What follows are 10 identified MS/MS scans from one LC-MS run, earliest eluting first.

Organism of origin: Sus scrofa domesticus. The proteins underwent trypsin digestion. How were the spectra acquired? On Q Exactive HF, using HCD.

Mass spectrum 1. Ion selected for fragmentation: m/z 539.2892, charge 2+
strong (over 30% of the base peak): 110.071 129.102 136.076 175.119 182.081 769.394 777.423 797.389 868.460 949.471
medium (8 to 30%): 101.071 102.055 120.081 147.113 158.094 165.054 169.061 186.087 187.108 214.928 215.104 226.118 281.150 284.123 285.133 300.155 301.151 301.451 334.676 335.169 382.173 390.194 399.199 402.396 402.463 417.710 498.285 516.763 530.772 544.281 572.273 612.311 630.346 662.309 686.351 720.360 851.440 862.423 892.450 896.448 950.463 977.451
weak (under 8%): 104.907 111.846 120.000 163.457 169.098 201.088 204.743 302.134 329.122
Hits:
1. KGDFQEVVR (0.99)
Elemental formula: C47H76N14O15 | Share of listed intensity explained: 25% | Neutral mass: 1076.564 Da
Interpreted peaks: 101.071 Imm-Q, 102.055 Imm-E, 120.081 Imm-F, 158.094 y1-NH3, 169.098 b2-NH3, 175.119 y1, 284.123 b3-NH3, 301.151 b3, 530.772 precursor-NH3++, 777.423 y6, 892.450 y7, 949.471 y8

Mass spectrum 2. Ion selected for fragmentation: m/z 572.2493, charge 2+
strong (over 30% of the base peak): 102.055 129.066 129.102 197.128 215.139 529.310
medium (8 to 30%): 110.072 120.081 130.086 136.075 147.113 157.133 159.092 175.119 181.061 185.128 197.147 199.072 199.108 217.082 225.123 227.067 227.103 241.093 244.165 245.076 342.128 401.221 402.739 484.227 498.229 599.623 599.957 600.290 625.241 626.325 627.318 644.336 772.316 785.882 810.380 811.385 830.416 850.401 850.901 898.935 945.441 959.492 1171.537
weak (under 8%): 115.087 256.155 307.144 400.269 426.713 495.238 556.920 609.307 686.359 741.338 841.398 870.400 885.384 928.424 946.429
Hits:
1. NGSLFC(cam)SAC(cam)K (0.90)
Elemental formula: C46H74N14O16S2 | Share of listed intensity explained: 14% | Neutral mass: 1142.484 Da
Interpreted peaks: 120.081 Imm-F, 129.102 y1-H2O, 130.086 y1-NH3, 147.113 y1, 241.093 b3-H2O, 307.144 y2, 625.241 y5, 772.316 y6, 885.384 y7

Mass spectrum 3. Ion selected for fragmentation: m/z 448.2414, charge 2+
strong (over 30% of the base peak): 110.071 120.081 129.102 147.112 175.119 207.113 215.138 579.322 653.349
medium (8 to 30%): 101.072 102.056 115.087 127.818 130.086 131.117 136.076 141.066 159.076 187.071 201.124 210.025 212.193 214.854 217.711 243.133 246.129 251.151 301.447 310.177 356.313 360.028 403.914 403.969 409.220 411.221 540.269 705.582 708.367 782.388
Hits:
1. IELETYK (0.95)
Elemental formula: C41H66N8O14 | Share of listed intensity explained: 33% | Neutral mass: 894.468 Da
Interpreted peaks: 102.056 Imm-E, 129.102 y1-H2O, 130.086 y1-NH3, 136.076 Imm-Y, 147.112 y1, 215.138 a2, 243.133 b2, 310.177 y2, 411.221 y3, 540.269 y4, 653.349 y5, 782.388 y6

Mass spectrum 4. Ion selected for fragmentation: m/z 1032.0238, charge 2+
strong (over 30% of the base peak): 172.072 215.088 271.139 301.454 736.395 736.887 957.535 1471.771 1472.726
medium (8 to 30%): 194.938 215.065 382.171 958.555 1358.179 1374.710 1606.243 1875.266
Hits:
1. GNVFSSPTASGTPNKETAGLK (0.90)
Elemental formula: C88H143N25O32 | Share of listed intensity explained: 55% | Neutral mass: 2062.033 Da
Interpreted peaks: 172.072 b2, 271.139 b3, 736.395 y15++, 957.535 y9, 1374.710 y14, 1471.771 y15

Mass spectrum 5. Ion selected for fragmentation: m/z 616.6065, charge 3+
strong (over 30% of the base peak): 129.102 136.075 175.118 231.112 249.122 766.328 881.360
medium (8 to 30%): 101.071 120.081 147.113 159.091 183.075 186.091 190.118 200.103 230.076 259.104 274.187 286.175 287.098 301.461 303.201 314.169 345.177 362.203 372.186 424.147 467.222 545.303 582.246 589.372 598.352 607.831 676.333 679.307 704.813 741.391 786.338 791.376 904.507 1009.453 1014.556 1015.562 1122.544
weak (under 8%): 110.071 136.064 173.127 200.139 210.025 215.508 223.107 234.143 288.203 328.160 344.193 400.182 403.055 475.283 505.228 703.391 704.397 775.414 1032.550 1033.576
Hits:
1. EFYGDNIKDSPDYER (0.99)
Elemental formula: C81H114N20O30 | Share of listed intensity explained: 47% | Neutral mass: 1846.798 Da
Interpreted peaks: 120.081 Imm-F, 136.075 Imm-Y, 175.118 y1, 230.076 int. DN, 249.122 a2, 259.104 b2-H2O, 287.098 int. GDN, 400.182 int. GDNI, 467.222 y3, 505.228 y8++, 582.246 y4, 679.307 y5, 704.813 y12++, 766.328 y6, 786.338 y13++, 881.360 y7, 1009.453 y8, 1122.544 y9

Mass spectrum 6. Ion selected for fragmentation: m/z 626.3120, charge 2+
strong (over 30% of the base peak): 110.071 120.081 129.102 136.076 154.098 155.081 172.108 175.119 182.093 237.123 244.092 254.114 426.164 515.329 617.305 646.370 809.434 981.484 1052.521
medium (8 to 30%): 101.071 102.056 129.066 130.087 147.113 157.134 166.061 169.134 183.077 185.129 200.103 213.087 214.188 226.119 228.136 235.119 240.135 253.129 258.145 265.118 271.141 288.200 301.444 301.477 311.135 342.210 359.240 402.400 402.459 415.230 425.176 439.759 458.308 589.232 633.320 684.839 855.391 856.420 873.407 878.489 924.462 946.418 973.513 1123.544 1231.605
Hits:
1. QAAGDYMGVALR (0.99)
Elemental formula: C53H86N16O17S | Share of listed intensity explained: 61% | Neutral mass: 1250.609 Da
Interpreted peaks: 101.071 a1, 129.066 int. AG, 136.076 Imm-Y, 157.134 int. AL-CO, 172.108 a2, 175.119 y1, 182.093 b2-H2O, 183.077 b2-NH3, 185.129 int. AL, 200.103 b2, 228.136 int. GVA, 244.092 int. AGD, 253.129 b3-H2O, 254.114 b3-NH3, 271.141 b3, 288.200 y2, 311.135 b4-NH3, 342.210 y3-NH3, 359.240 y3, 425.176 b5-H2O, 426.164 b5-NH3, 458.308 y4, 515.329 y5, 617.305 precursor-H2O++, 646.370 y6, 809.434 y7, 924.462 y8, 946.418 b10-H2O, 981.484 y9, 1052.521 y10

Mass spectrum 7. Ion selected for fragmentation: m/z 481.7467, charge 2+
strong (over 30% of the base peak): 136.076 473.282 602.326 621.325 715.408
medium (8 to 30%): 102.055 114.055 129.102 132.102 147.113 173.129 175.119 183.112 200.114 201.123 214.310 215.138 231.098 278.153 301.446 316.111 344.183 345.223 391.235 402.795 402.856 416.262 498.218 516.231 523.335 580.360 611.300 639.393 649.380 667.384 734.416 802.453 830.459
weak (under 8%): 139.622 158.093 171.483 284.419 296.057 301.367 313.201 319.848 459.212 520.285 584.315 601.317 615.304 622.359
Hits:
1. (ac)-ADLTELMK (0.90)
Elemental formula: C41H71N9O15S | Share of listed intensity explained: 15% | From protein: Microsomal glutathione S-transferase 1 (MGST1, P79382) | Residues: 2-9 | Neutral mass: 961.479 Da
Interpreted peaks: 102.055 Imm-E, 114.055 b1, 129.102 y1-H2O, 147.113 y1, 278.153 y2, 391.235 y3, 520.285 y4, 621.325 y5, 734.416 y6

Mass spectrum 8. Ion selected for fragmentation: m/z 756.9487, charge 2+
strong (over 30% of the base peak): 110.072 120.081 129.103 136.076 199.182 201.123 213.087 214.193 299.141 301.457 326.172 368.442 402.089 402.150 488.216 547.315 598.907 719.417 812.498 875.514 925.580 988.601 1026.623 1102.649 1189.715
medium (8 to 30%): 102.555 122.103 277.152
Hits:
1. LISPNLGVVFLNAR (0.90)
Elemental formula: C70H117N19O18 | Share of listed intensity explained: 26% | Neutral mass: 1511.883 Da
Interpreted peaks: 120.081 Imm-F, 199.182 a2, 719.417 y6, 875.514 y8, 988.601 y9, 1102.649 y10

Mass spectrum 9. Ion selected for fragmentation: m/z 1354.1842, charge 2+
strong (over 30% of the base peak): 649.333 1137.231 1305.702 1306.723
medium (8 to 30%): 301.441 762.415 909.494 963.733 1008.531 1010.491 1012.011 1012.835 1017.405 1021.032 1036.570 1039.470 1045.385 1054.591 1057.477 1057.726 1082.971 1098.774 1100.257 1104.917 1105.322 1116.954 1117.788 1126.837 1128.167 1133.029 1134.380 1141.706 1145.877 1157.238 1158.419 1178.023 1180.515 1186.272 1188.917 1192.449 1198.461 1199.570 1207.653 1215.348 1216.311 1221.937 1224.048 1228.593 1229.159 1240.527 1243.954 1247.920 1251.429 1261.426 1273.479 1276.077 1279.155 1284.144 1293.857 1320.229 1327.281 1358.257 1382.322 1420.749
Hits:
1. AANQAELEEIAFDPSLVFIPTEFR (0.90)
Elemental formula: C124H187N29O39 | Share of listed intensity explained: 18% | Neutral mass: 2706.354 Da
Interpreted peaks: 649.333 y5, 762.415 y6, 909.494 y7, 1008.531 y8, 1305.702 y11, 1420.749 y12

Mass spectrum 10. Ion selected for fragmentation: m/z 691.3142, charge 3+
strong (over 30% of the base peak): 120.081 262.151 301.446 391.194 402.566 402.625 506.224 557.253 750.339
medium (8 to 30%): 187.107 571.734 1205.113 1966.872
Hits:
1. DVDNLEDVFFQMLDESR (0.90)
Elemental formula: C89H134N22O33S | Share of listed intensity explained: 55% | Neutral mass: 2070.921 Da
Interpreted peaks: 120.081 Imm-F, 187.107 a2, 262.151 y2, 391.194 y3, 506.224 y4, 557.253 b5, 750.339 y6